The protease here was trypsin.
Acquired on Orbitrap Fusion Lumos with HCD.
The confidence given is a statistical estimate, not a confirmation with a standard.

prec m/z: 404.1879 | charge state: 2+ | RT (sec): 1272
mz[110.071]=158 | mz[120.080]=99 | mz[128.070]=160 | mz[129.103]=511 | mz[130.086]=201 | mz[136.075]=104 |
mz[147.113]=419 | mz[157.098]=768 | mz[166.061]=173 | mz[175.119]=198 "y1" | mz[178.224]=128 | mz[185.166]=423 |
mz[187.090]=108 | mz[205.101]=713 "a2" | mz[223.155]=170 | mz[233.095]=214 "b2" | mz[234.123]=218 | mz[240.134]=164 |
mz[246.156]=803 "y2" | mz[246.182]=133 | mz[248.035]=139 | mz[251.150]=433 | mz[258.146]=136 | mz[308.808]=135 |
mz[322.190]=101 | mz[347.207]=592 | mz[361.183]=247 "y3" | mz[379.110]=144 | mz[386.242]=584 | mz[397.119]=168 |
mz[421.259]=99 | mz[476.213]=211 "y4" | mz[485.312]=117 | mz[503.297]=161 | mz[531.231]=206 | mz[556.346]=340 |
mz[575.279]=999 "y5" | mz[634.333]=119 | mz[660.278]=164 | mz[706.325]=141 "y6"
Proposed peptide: TMVDDAR
Confidence: very strong
Modified residues: none | Chemical formula: C31H54N10O13S | Share of listed intensity explained: 32% | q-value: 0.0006 | Measured neutral mass: 806.361 Da | Order taken from the database: none